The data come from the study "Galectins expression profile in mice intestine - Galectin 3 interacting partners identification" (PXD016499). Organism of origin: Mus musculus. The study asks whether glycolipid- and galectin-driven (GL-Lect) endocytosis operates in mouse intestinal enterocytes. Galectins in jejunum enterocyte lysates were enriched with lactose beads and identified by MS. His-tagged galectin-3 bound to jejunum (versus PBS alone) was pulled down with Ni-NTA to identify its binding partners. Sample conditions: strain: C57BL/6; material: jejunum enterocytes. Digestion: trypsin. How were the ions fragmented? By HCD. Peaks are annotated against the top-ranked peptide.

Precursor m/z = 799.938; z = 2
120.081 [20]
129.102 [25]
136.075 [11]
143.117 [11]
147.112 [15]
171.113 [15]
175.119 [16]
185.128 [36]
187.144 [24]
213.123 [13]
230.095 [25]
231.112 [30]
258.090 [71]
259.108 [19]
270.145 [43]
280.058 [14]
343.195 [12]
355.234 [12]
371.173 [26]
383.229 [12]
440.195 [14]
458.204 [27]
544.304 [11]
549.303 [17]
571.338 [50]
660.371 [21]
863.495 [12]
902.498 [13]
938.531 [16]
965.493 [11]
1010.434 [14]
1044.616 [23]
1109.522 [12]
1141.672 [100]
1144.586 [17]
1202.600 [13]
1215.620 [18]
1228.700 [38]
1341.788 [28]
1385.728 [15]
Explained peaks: 175.119 (y(1)), 1044.616 (y(9)), 1141.672 (y(10)), 571.338 (y(10)++), 1228.700 (y(11)), 1341.788 (y(12)), 258.090 (b(2)), 371.173 (b(3)), 458.204 (b(4)), 440.195 (b(4)-H2O), 230.095 (a(2)), 143.117 (IG-CO internal), 171.113 (IG internal), 136.075 (Imm-Y)
Proposed peptide: PC[+57.0215]LSPPNIVYIGLR
Confidence: 90%
Modified residues: carbamidomethylation on C2 | Calculated monoisotopic mass: 1597.8650 Da | Matched intensity: 50% | Backbone bonds with an ion: 5 of 13 | Source protein: Arginase-2, mitochondrial (Arg2, O08691) | Protein positions: 186-199 | Measured neutral mass: 1597.861 Da | Order taken from the database: P1-C2, P6-L13